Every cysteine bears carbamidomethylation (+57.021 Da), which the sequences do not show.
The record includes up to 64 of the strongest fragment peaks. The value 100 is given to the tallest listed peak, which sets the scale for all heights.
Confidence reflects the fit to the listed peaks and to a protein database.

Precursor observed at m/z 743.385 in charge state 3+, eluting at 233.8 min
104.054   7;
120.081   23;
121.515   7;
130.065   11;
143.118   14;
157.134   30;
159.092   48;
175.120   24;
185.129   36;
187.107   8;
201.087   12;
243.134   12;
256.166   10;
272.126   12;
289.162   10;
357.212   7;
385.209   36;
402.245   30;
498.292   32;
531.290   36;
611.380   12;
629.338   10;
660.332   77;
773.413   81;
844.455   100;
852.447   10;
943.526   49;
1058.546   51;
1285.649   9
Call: LAAEILMQNWDVALEELNR
Chance of being right: 99%
Matched intensity: 89%
Peak labels:
  104.054 immonium M
  157.134 a2
  159.092 immonium W
  175.120 y1
  185.129 b2
  201.087 internal-AE
  243.134 internal-EI
  256.166 b3
  272.126 internal-AAE
  289.162 y2
  357.212 a4
  385.209 b4
  402.245 y3
  498.292 b5
  531.290 y4
  611.380 b6
  660.332 y5
  773.413 y6
  844.455 y7
  943.526 y8
  1058.546 y9

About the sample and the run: Cleaved with trypsin. Instrument | Q Exactive.